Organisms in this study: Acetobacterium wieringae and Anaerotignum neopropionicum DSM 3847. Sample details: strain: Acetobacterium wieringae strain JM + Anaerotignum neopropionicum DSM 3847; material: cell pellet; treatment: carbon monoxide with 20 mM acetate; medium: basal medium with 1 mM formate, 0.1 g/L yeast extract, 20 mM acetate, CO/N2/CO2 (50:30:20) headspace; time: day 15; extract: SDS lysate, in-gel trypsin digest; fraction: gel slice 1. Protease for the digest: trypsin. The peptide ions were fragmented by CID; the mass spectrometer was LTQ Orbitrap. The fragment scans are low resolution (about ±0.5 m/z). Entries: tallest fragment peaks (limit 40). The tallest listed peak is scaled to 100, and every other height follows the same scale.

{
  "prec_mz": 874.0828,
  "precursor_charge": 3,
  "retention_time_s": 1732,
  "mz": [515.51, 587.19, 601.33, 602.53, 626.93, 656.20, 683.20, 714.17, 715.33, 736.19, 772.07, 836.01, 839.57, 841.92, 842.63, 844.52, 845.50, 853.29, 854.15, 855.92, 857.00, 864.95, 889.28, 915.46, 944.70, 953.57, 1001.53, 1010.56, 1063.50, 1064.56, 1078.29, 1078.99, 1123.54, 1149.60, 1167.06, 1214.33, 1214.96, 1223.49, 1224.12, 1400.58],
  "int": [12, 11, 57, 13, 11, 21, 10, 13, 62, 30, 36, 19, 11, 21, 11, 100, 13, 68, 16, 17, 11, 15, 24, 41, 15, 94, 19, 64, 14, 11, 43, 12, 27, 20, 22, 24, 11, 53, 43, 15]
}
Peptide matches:
#1 NHISGTLYGQEAEAAYAENPESIR: very likely, 90%
Monoisotopic mass: 2619.2201 Da
Mass error: +2.5 ppm
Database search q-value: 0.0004
From protein: Endo-1,4-beta-xylanase A (xynA1_1, A0A136WID8)
Organism: Anaerotignum neopropionicum
Residues whose order the peaks leave open: N1-G9, Q10-E13, P20-E21
Ions assigned:
601.33 → y5+
715.33 → y6+
844.52 → y7+
915.46 → y8+
1078.29 → y9+
1149.60 → y10+
839.57 → y15++
1400.58 → b13+
736.19 → b14++
772.07 → b15++
853.29 → b16++
889.28 → b17++
953.57 → b18++
1010.56 → b19++
1123.54 → b21++
1167.06 → b22++
1223.49 → b23++
944.70 → b18-H2O++
1001.53 → b19-H2O++
602.53 → y5+ iso1
845.50 → y7+ iso1